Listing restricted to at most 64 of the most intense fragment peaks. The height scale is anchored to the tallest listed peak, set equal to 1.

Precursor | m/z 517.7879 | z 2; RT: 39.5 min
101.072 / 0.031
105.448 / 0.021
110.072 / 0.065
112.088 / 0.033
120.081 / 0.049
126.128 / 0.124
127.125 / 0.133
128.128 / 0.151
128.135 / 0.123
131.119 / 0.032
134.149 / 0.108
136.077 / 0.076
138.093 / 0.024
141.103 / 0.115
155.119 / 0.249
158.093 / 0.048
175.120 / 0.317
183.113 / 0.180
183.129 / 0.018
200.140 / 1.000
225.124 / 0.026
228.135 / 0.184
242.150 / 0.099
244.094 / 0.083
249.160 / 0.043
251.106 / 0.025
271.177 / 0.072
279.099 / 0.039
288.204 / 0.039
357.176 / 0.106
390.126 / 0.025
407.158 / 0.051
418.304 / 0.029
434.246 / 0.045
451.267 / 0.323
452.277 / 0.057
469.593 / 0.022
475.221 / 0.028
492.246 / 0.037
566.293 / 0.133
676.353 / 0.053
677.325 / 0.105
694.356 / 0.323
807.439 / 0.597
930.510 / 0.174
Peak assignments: 175.120 is y1 +R | 288.204 is y2 +I | 451.267 is y3 +Y | 566.293 is y4 +D | 694.356 is y5 +Q | 807.439 is y6 +I | 228.135 is b2 +NI | 158.093 is y1-NH3 | 271.177 is y2-NH3 | 434.246 is y3-NH3 | 677.325 is y5-NH3 | 200.140 is a2 | 242.150 is int. IQ | 244.094 is int. QD | 279.099 is int. DY | 357.176 is int. IQD | 407.158 is int. QDY | 101.072 is imm. Q | 112.088 is imm. R-NH3 | 136.077 is imm. Y
Proposed peptide: NIIQDYIR - high, 99%
PTMs: none
Molecular formula: C46H75N13O14
Explained intensity: 66%
Cleavages seen: 6 of 7
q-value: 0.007
Protein's organism: Mus musculus

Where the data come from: Sample from Mus musculus. Recorded for this sample: material: medial prefrontal cortex. Protein digestion was performed with trypsin. The spectra were recorded on Orbitrap Fusion Lumos.